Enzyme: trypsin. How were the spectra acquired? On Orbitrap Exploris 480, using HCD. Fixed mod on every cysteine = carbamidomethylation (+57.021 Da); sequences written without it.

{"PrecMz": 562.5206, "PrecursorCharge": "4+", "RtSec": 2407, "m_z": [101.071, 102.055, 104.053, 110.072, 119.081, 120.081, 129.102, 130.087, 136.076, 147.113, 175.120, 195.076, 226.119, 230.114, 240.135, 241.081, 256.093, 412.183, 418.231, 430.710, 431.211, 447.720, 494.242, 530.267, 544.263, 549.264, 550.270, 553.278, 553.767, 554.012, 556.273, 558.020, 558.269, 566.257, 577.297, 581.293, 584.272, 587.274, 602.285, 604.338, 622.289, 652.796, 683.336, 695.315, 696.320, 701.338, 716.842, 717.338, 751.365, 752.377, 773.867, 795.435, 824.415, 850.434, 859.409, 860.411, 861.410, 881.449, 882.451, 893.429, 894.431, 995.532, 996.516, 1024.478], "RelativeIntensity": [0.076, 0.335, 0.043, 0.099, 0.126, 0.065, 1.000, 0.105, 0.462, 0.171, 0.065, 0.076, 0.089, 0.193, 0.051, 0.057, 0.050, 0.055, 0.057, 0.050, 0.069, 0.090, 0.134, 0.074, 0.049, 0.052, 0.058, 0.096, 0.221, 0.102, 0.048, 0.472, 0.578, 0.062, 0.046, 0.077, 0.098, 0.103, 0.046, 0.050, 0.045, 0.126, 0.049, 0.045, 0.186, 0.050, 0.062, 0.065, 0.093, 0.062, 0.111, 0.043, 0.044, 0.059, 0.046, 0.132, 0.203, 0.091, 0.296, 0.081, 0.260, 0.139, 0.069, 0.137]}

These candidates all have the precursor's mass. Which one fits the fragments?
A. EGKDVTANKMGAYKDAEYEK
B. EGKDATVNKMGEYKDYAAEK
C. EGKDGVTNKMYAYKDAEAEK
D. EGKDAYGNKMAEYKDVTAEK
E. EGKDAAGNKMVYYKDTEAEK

B = EGKDATVNKMGEYKDYAAEK.

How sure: 99%
Annotation: y1-H2O+ 129.10 | prec-NH3++++ 558.27 | prec-H2O++++ 558.02 | imm Y 136.08 | a1+ 102.06 | y6+ 696.32 | y1+ 147.11 | y8++ 494.24 | y11++ 652.80 | y13++ 773.87 | y1-NH3+ 130.09 | y10++ 587.27 | b6-H2O+ 584.27 | y5+ 581.29 | y12++ 13C 717.34 | y12++ 716.84 | y4+ 418.23 | b4-H2O+ 412.18 | y14+++ 549.26 | b7-H2O+ 683.34 | b6+ 602.29 | b12-NH3++ 622.29 | y7+ 824.42 | imm M 104.05